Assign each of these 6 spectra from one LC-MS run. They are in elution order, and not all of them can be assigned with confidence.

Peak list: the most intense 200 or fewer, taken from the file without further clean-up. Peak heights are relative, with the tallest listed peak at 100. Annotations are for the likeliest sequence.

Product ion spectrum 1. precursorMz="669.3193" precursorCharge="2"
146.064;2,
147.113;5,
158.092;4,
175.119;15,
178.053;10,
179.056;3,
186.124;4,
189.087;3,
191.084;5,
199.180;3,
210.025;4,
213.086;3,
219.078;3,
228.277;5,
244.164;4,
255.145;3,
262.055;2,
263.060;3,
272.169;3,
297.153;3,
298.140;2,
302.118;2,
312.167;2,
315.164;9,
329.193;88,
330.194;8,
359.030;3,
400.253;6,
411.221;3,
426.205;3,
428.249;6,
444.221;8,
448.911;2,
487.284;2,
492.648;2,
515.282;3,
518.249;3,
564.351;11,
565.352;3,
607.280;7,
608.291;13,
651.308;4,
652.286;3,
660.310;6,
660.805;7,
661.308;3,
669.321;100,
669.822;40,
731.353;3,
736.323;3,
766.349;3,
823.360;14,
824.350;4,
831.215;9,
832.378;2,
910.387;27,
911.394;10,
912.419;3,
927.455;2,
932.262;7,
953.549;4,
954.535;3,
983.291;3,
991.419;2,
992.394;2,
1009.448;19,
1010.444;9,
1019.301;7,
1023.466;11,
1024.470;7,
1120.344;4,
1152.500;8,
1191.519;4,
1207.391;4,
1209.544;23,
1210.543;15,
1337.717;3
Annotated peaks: y1+ +R at 175.119, y2+ +P at 272.169, y3+ +G at 329.193, y4+ +N[Deamidated] at 444.221, y5+ +Y at 607.280, y6+ +E at 736.323, y7+ +S at 823.360, y8+ +S at 910.387, y9+ +L at 1023.466, y10+ +E at 1152.500, y11+ +G at 1209.544, b2+ +KG at 186.124, b3+ +E at 315.164, b4+ +L at 428.249, b5+ +S at 515.282, b7+ +SE at 731.353, b9+ +YN[Deamidated] at 1009.448, y1-NH3+ at 158.092, y2-NH3+ at 255.145, y3-NH3+ at 312.167, y11-H2O+ at 1191.519, b3-H2O+ at 297.153, b3-NH3+ at 298.140, b4-NH3+ at 411.221, b9-H2O+ at 991.419, a4+ at 400.253, a5+ at 487.284, precursor-H2O++ at 660.310, precursor-NH3++ at 660.805, precursor++ at 669.321, y3+ isotope at 330.194, precursor-NH3++ isotope at 661.308, precursor++ isotope at 669.822, y8+ isotope at 911.394, b9+ isotope at 1010.444, y9+ isotope at 1024.470, y11+ isotope at 1210.543
Candidates:
1. KGELSSEYN[Deamidated]GPR, 0.99
Formula: C56H88N16O22
Protein: Protein disulfide-isomerase (erp57, Q587N3)
Species: Bombyx mori

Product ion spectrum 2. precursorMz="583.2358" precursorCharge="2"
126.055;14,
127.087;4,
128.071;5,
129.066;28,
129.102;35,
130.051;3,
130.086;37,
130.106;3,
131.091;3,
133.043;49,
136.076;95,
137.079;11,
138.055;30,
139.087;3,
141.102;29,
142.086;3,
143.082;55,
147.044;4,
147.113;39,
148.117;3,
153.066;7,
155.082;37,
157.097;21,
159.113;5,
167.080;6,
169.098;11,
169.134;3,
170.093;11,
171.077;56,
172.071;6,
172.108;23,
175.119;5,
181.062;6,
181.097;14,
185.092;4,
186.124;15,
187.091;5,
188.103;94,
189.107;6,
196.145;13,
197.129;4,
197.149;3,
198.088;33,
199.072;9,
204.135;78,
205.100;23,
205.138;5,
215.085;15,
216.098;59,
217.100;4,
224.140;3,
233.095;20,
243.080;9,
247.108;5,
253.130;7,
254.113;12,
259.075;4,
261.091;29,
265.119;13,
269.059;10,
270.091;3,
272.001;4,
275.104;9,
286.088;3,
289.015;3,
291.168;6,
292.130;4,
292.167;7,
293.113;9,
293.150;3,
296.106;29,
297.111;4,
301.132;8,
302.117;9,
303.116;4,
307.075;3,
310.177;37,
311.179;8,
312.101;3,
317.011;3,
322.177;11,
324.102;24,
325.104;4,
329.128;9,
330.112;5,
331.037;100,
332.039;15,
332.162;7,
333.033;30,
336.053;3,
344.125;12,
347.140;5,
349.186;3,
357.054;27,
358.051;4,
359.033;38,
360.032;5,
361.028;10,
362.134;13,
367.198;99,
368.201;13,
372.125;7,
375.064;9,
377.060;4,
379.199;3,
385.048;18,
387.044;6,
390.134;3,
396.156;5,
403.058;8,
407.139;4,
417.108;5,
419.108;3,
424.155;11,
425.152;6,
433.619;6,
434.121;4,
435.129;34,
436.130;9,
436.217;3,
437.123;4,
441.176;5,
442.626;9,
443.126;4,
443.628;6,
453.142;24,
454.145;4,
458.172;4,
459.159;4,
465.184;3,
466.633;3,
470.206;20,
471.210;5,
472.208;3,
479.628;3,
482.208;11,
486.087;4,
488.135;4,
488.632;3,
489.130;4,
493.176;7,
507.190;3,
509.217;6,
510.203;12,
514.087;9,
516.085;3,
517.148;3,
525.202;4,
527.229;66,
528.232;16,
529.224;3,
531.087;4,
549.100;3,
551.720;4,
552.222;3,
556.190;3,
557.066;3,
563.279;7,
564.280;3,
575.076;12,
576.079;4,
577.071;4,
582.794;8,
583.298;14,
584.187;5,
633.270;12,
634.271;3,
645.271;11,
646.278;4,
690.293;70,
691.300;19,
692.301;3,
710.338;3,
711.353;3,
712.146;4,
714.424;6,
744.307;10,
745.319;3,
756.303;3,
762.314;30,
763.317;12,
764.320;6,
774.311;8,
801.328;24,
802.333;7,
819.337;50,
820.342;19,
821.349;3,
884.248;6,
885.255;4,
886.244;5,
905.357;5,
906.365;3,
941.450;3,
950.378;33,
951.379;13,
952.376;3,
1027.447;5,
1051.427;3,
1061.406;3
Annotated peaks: y1+ +K[Carbamidomethyl] at 204.135, y2+ +Y at 367.198, y3+ +C[Carbamidomethyl] at 527.229, y4+ +Y at 690.293, y5+ +E at 819.337, y6+ +M at 950.378, y7+ +T at 1051.427, b2+ +NT at 216.098, b3+ +M at 347.140, y1-H2O+ at 186.124, y2-H2O+ at 349.186, y3-H2O+ at 509.217, y3-NH3+ at 510.203, y5-H2O+ at 801.328, b2-H2O+ at 198.088, b2-NH3+ at 199.072, b3-H2O+ at 329.128, b3-NH3+ at 330.112, b4-H2O+ at 458.172, b4-NH3+ at 459.159, a2+ at 188.103, int MEY at 424.155, int EYC[Carbamidomethyl] at 453.142, int TMEY at 525.202, int MEYC[Carbamidomethyl] at 584.187, imm. C(cam) at 133.043, imm. Y at 136.076, imm. Y isotope at 137.079, a2+ isotope at 189.107, y1+ isotope at 205.138, b2+ isotope at 217.100, y2+ isotope at 368.201, int EYC[Carbamidomethyl] isotope at 454.145, y3+ isotope at 528.232, y4+ isotope at 691.300, y4+ 2nd isotope at 692.301, y5-H2O+ isotope at 802.333, y5+ isotope at 820.342, y5+ 2nd isotope at 821.349, y6+ isotope at 951.379, y6+ 2nd isotope at 952.376
Candidates:
1. NTMEYC[Carbamidomethyl]YK[Carbamidomethyl], 0.50
2. NTME[Carbamidomethyl]YC[Carbamidomethyl]YK, 0.10

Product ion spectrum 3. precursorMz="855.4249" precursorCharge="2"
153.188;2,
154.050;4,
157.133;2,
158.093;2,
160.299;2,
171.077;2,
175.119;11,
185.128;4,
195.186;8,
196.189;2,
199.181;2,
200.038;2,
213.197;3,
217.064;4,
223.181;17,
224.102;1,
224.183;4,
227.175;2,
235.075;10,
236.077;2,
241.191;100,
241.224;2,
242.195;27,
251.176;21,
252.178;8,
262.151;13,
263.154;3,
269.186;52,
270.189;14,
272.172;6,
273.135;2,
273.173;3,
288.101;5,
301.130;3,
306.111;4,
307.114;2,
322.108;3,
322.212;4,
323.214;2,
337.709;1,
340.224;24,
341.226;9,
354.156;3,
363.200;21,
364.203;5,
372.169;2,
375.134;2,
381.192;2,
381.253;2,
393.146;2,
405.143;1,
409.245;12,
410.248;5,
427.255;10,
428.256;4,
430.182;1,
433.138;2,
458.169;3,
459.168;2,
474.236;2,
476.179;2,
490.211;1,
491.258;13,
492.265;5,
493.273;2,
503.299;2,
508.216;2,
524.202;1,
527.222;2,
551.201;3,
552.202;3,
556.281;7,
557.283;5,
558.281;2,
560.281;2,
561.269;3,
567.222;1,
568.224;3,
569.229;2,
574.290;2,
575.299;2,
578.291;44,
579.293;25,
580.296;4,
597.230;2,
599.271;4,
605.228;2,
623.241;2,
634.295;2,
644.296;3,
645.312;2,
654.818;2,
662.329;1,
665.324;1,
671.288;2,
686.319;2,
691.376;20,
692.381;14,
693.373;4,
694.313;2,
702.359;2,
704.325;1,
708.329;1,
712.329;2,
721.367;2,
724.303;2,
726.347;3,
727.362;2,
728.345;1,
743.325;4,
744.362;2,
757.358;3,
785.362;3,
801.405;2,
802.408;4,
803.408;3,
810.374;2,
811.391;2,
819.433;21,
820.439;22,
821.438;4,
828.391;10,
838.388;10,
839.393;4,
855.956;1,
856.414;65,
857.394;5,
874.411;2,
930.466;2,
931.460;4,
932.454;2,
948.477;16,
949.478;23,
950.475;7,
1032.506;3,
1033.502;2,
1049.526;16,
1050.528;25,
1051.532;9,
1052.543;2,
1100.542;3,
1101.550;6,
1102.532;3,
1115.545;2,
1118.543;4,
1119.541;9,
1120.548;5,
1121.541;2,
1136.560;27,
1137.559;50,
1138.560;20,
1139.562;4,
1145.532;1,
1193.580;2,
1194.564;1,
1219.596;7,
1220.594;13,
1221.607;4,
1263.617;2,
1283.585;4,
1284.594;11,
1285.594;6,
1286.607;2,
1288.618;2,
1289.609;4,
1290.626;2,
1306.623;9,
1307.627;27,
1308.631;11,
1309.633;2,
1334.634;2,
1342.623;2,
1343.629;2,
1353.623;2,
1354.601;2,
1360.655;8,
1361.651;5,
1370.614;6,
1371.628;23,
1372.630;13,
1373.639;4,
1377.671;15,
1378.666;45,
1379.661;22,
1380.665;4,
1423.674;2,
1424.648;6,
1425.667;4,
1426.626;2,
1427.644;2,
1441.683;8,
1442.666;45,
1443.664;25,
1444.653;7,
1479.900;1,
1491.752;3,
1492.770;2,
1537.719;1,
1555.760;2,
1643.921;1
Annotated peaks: y1+ +R at 175.119, y2+ +S at 262.151, y3+ +T at 363.200, y4+ +Q at 491.258, y5+ +S at 578.291, y6+ +L at 691.376, y7+ +Q at 819.433, y8+ +E at 948.477, y9+ +T at 1049.526, y10+ +S at 1136.560, y11+ +M[Oxidation] at 1283.585, y12+ +S at 1370.614, b2+ +[Acetyl]-LI at 269.186, b3+ +A at 340.224, b4+ +S at 427.255, b5+ +M[Oxidation] at 574.290, b11+ at 1219.596, y1-NH3+ at 158.093, y4-NH3+ at 474.236, y5-H2O+ at 560.281, y5-NH3+ at 561.269, y7-NH3+ at 802.408, y8-H2O+ at 930.466, y9-NH3+ at 1032.506, y10-H2O+ at 1118.543, y12-CH4SO+ at 1306.623, y13-CH4SO+ at 1377.671, y13-H2O++ at 712.329, y14-NH3+ at 1537.719, b2-H2O+ at 251.176, b3-H2O+ at 322.212, b4-H2O+ at 409.245, b5-H2O+ at 556.281, b7-H2O+ at 744.362, a2+ at 241.191, int IA-CO at 157.133, int IA at 185.128, int SM[Oxidation]-H2O at 217.064, int SM[Oxidation] at 235.075, int ASM[Oxidation]-H2O at 288.101, int ASM[Oxidation] at 306.111, int SM[Oxidation]S at 322.108, int ASM[Oxidation]S at 393.146, int SM[Oxidation] isotope at 236.077, a2+ isotope at 242.195, b2-H2O+ isotope at 252.178, y2+ isotope at 263.154, b2+ isotope at 270.189, int ASM[Oxidation] isotope at 307.114, b3-H2O+ isotope at 323.214, b3+ isotope at 341.226, y3+ isotope at 364.203, b4-H2O+ isotope at 410.248, b4+ isotope at 428.256, y4+ isotope at 492.265, y5+ isotope at 579.293, y5+ 2nd isotope at 580.296, y6+ isotope at 692.381, y7-NH3+ isotope at 803.408, y7+ isotope at 820.439, y7+ 2nd isotope at 821.438, y9-NH3+ isotope at 1033.502
Candidates:
1. [Acetyl]-LIASM[Oxidation]STEQLSQTSR, 0.80

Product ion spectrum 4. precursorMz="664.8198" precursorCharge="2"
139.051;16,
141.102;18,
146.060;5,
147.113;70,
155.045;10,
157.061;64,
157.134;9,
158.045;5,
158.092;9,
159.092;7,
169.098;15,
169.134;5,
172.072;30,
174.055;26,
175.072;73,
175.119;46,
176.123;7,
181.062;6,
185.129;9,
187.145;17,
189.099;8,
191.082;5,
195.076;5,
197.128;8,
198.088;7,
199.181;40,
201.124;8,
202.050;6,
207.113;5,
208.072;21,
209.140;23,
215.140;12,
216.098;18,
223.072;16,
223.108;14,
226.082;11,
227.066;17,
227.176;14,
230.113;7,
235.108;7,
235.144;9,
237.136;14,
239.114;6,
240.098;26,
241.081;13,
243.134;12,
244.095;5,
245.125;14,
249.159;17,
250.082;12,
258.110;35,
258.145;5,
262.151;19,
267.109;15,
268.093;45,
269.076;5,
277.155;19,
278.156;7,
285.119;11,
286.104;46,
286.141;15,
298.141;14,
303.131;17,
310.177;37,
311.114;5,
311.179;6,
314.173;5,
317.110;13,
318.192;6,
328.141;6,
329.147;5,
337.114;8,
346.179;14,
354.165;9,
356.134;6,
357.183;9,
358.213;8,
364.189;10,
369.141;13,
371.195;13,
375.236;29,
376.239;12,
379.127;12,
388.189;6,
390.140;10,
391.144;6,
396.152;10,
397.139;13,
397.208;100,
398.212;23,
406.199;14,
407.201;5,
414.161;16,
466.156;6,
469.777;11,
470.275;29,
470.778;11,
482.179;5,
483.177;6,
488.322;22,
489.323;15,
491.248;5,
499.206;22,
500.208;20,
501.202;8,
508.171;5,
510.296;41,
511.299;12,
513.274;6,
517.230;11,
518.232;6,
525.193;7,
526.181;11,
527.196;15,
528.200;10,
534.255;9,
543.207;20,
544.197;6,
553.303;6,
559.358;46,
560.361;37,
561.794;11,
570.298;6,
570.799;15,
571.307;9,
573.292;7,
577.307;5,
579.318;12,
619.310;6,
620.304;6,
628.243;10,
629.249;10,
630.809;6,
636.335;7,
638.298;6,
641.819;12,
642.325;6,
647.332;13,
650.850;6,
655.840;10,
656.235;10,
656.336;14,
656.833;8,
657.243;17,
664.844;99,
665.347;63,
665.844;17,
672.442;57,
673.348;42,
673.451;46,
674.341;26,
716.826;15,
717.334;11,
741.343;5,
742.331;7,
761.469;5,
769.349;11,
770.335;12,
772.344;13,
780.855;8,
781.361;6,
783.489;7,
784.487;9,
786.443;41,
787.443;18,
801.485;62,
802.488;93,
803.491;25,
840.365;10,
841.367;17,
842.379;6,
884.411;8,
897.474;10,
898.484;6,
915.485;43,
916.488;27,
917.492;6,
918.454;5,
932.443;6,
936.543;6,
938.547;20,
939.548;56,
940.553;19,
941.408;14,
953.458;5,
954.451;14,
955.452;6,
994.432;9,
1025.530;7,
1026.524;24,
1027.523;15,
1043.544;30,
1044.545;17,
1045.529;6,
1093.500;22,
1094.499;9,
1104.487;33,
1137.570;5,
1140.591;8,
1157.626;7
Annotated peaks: y1+ +K at 147.113, y2+ +Y at 310.177, y3+ +S at 397.208, y4+ +I at 510.296, y5+ +Y at 673.348, y6+ +I at 786.443, y7+ +E at 915.485, y8+ +Q at 1043.544, b1+ +[Acetyl]-D at 158.045, b2+ +Q at 286.104, b3+ +Q at 414.161, b4+ +E at 543.207, b7+ +IYI at 932.443, y5-NH3+ at 656.336, y7-H2O+ at 897.474, y8-H2O+ at 1025.530, y8-NH3+ at 1026.524, y8-H2O++ at 513.274, y9-H2O++ at 577.307, b2-H2O+ at 268.093, b2-NH3+ at 269.076, b3-H2O+ at 396.152, b3-NH3+ at 397.139, b4-H2O+ at 525.193, b4-NH3+ at 526.181, a2+ at 258.110, int YIS-H2O at 346.179, int YIS at 364.189, int QEI at 371.195, int EIY-H2O at 388.189, int EIY at 406.199, int QEIY at 534.255, y2+ isotope at 311.179, y3+ isotope at 398.212, int EIY isotope at 407.201, y4+ isotope at 511.299, y6+ isotope at 787.443, y7-H2O+ isotope at 898.484, y7+ isotope at 916.488, y7+ 2nd isotope at 917.492, y8-NH3+ isotope at 1027.523, y8+ isotope at 1044.545
Candidates:
1. [Acetyl]-DQQEIYISYK, 0.65

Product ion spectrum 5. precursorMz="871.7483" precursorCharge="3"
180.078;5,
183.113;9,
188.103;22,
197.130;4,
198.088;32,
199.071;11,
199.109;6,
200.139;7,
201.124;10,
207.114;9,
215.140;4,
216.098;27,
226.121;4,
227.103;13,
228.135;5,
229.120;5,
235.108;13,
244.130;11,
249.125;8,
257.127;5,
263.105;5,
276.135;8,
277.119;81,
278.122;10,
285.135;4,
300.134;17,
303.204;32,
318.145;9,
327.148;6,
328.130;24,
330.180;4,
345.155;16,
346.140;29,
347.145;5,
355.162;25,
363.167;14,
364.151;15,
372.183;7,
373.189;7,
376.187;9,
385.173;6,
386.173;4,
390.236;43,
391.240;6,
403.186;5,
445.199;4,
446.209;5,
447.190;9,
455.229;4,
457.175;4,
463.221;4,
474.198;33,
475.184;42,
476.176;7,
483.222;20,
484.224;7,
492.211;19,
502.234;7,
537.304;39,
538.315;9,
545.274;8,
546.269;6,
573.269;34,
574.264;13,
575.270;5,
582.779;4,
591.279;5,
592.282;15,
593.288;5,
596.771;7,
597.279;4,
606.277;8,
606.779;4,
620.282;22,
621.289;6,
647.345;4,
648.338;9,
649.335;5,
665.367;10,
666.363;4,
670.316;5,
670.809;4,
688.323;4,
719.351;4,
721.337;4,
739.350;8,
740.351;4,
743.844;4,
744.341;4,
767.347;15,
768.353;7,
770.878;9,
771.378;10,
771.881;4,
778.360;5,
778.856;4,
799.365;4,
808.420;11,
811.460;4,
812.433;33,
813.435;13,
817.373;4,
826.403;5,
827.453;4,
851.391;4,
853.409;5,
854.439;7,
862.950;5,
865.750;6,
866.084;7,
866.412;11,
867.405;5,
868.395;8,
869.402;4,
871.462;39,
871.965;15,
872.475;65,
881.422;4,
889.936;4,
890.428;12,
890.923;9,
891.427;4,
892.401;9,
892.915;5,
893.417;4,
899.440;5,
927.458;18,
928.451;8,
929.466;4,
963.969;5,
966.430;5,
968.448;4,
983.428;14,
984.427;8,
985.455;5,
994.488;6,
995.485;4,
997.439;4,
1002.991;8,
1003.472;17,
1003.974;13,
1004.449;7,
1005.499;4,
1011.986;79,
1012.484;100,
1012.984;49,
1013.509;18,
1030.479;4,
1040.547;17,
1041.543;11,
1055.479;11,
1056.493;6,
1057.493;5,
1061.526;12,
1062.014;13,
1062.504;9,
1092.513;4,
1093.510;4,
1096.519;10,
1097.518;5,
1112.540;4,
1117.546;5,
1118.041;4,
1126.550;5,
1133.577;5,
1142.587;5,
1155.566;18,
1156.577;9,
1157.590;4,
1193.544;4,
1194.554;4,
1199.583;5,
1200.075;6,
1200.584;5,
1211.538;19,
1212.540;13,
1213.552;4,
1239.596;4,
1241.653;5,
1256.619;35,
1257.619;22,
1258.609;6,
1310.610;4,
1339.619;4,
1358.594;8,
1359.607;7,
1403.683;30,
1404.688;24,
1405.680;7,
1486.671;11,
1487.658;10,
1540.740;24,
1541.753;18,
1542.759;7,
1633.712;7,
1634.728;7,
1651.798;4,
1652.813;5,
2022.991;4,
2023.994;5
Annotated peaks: y2+ +K[Formyl]K at 303.204, y3+ +S at 390.236, y4+ +F at 537.304, y5+ +Q at 665.367, y6+ +F at 812.433, y7+ +D at 927.458, y8+ +L at 1040.547, y9+ +D at 1155.566, y10+ +T at 1256.619, y11+ +F at 1403.683, y12+ +H at 1540.740, y12++ at 770.878, y16++ at 1011.986, y17++ +V at 1061.526, y19++ +FE at 1199.583, b2+ +QS at 216.098, b3+ +F at 363.167, b4+ +E at 492.211, b5+ +V at 591.279, b7+ +PE at 817.373, y5-NH3+ at 648.338, y7-H2O++ at 455.229, y10-NH3+ at 1239.596, y14-H2O++ at 889.936, y14-NH3++ at 890.428, y16-NH3++ at 1003.472, b2-H2O+ at 198.088, b2-NH3+ at 199.071, b3-H2O+ at 345.155, b3-NH3+ at 346.140, b4-H2O+ at 474.198, b4-NH3+ at 475.184, b5-H2O+ at 573.269, b6-H2O+ at 670.316, b7-H2O+ at 799.365, b9-H2O+ at 1055.479, b10-H2O++ at 596.771, b11-H2O+ at 1339.619, b15-H2O++ at 892.401, b16-NH3++ at 966.430, a2+ at 188.103, precursor-H2O+++ at 865.750, int VP at 197.130, int PE-CO at 199.109, int EV-CO at 201.124, int SF-CO at 207.114, int SK[Formyl]-H2O at 226.121, int PE at 227.103, int EV at 229.120, int SF at 235.108, int SK[Formyl] at 244.130, int FT at 249.125, int QQ at 257.127, int DF at 263.105, int FQ at 276.135, int FE at 277.119, int HF at 285.135, int PEQ at 355.162, int SFE at 364.151, int FEV at 376.187, int SFEV at 463.221, int PEQQ at 483.222, int PEQQH at 620.282, int PEQQHF at 767.347, int FE isotope at 278.122, b3-NH3+ isotope at 347.145, y3+ isotope at 391.240, int PEQQ isotope at 484.224, int PEQQH isotope at 621.289, y5-NH3+ isotope at 649.335, int PEQQHF isotope at 768.353, y12++ isotope at 771.378, y12++ 2nd isotope at 771.881, y6+ isotope at 813.435, precursor-H2O+++ isotope at 866.084, precursor-H2O+++ 2nd isotope at 866.412, y14-NH3++ isotope at 890.923, y14-NH3++ 2nd isotope at 891.427, y16-NH3++ isotope at 1003.974, y16++ isotope at 1012.484, y16++ 2nd isotope at 1012.984, y8+ isotope at 1041.543, y9+ isotope at 1156.577, y9+ 2nd isotope at 1157.590, y19++ isotope at 1200.075, y19++ 2nd isotope at 1200.584, y10+ isotope at 1257.619, y11+ isotope at 1404.688, y11+ 2nd isotope at 1405.680, y12+ isotope at 1541.753, y12+ 2nd isotope at 1542.759
Candidates:
1. QSFEVPEQQHFTDLDFQFSK[Formyl]K, 0.80
2. QSFEVPEQQHFTDLDFQFSKK[Formyl], 0.10
Protein: Egg-specific protein (693022, Q17219)
Species: Bombyx mori

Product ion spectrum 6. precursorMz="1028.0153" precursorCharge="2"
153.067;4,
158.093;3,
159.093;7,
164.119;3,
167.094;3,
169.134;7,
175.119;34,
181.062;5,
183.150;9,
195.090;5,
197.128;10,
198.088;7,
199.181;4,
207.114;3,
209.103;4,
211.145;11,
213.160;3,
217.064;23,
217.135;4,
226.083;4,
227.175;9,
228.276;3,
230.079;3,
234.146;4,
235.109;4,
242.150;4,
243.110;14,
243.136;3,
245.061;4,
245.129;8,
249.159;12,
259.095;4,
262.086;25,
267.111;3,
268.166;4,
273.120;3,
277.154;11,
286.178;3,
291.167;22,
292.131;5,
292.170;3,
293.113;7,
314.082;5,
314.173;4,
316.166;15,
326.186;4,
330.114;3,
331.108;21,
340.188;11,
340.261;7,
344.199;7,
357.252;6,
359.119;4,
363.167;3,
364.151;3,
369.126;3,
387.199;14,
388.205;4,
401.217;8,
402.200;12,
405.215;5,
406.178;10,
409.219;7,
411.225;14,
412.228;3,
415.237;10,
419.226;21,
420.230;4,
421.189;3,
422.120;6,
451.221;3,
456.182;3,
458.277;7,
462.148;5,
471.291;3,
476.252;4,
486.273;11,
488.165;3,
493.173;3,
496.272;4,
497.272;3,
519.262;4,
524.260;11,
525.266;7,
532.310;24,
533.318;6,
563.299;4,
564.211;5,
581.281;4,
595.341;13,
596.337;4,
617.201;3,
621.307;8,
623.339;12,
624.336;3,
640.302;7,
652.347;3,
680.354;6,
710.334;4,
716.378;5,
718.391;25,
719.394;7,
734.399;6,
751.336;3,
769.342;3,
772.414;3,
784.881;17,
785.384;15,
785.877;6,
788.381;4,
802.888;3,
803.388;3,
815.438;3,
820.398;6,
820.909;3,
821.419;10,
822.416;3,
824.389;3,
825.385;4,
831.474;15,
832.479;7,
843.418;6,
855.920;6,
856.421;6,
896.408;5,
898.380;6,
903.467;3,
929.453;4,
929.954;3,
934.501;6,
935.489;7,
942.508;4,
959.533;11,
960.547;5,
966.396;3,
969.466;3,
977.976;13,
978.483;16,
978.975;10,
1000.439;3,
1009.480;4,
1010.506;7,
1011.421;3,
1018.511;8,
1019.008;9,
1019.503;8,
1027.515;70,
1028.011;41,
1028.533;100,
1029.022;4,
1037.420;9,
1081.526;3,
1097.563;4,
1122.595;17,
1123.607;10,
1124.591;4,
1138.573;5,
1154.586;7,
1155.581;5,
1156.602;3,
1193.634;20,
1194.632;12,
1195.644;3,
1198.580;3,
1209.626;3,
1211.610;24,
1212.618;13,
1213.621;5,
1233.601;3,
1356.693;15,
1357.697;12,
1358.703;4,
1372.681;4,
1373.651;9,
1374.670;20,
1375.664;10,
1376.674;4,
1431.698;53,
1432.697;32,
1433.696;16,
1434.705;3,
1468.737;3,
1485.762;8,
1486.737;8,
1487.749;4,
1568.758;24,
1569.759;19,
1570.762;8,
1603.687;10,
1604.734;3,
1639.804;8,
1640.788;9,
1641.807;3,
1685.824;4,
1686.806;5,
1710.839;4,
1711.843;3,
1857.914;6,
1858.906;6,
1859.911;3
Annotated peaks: y1+ +R at 175.119, y3+ +MD at 421.189, y5+ +SI at 621.307, y6+ +L at 734.399, y7+ +S at 821.419, y8+ +L at 934.501, y9+ +Y at 1097.563, y10+ +G at 1154.586, y11+ +G at 1211.610, y12+ +Y at 1374.670, y13+ +G at 1431.698, y14+ +H at 1568.758, y14++ at 784.881, y15+ +A at 1639.804, y15++ at 820.398, y16+ +A at 1710.839, y16++ at 855.920, y17+ +F at 1857.914, y17++ at 929.453, y18++ +P at 977.976, b2+ +VP at 197.128, b3+ +F at 344.199, b4+ +A at 415.237, b5+ +A at 486.273, b6+ +H at 623.339, b7+ +G at 680.354, b8+ +Y at 843.418, b12+ at 1233.601, y1-NH3+ at 158.093, y2-NH3+ at 273.120, y6-H2O+ at 716.378, y12-H2O+ at 1356.693, y18-NH3++ at 969.466, b3-H2O+ at 326.186, a2+ at 169.134, a5+ at 458.277, a6+ at 595.341, precursor-H2O++ at 1018.511, precursor++ at 1027.515, int PFA at 316.166, int PFAAH at 524.260, int PFAAHG at 581.281, int PFAAH isotope at 525.266, y14++ isotope at 785.384, y7+ isotope at 822.416, y16++ isotope at 856.421, y17++ isotope at 929.954, y18++ isotope at 978.483, precursor-H2O++ isotope at 1019.008, precursor-H2O++ 2nd isotope at 1019.503, precursor++ isotope at 1028.011, y10+ isotope at 1155.581, y11+ isotope at 1212.618, y11+ 2nd isotope at 1213.621, y12-H2O+ isotope at 1357.697, y12-H2O+ 2nd isotope at 1358.703, y12+ isotope at 1375.664, y12+ 2nd isotope at 1376.674, y13+ isotope at 1432.697, y13+ 2nd isotope at 1433.696, y13+ 3rd isotope at 1434.705, y14+ isotope at 1569.759, y14+ 2nd isotope at 1570.762, y16+ isotope at 1711.843, y17+ isotope at 1858.906, y17+ 2nd isotope at 1859.911
Candidates:
1. VPFAAHGYGGYLSLSIMDR with an M+1 precursor, 0.99
Formula: C94H140N24O26S
Protein: Proteasome subunit beta (A0A8R2ALT7)
Species: Bombyx mori

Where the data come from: Species of origin: Bombyx mori. The sample: material: whole animal; time: egg, freshly laid (white); stage: egg. Enzyme: trypsin. Mass spectrometer Orbitrap Exploris 480, fragmentation HCD.